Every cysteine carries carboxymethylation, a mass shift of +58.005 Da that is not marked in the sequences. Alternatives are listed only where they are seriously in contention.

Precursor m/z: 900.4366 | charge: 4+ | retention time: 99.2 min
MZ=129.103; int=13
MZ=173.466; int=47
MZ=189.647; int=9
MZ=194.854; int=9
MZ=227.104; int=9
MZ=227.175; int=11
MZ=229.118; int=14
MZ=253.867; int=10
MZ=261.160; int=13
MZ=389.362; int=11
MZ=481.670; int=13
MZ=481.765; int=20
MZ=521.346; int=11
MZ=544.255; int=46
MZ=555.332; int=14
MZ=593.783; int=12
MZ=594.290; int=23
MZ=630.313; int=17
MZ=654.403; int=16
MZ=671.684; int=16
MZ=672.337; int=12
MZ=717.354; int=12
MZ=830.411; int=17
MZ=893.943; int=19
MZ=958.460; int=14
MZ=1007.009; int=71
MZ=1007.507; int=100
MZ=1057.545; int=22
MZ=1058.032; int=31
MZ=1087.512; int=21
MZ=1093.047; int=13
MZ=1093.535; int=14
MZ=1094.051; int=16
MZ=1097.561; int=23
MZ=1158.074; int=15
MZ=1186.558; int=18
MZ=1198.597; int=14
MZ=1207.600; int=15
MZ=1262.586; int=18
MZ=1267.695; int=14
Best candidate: KAEEATEAQEVVEATPEGACTEPREPPGLIFNK
Posterior probability: 90%
Formula: C154H244N40O57S
Error: +0.8 ppm
Share of listed intensity explained: 54%
Cleavages seen: 11 of 32
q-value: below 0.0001
Protein's organism: Homo sapiens
Neutral mass: 3597.717 Da
Residues whose order the peaks leave open: K1-T6, E7-A8, V12-E13, P16-E17, G18-E22, P23-F31, N32-K33
Annotated peaks: 261.160 -> y2, 1267.695 -> y11, 893.943 -> y16^2, 1007.009 -> y18^2, 671.684 -> y18^3, 1057.545 -> y19^2, 1093.047 -> y20^2, 630.313 -> b6, 830.411 -> b8, 958.460 -> b9, 1087.512 -> b10, 544.255 -> b10^2, 1186.558 -> b11, 593.783 -> b11^2, 129.103 -> y1-H2O, 1198.597 -> y22-NH3^2, 1007.507 -> y18^2 13C

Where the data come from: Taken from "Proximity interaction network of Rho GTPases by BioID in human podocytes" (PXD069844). Sample: Homo sapiens. Peptides were produced with trypsin as the protease. Tandem mass spectra were obtained on Orbitrap Fusion.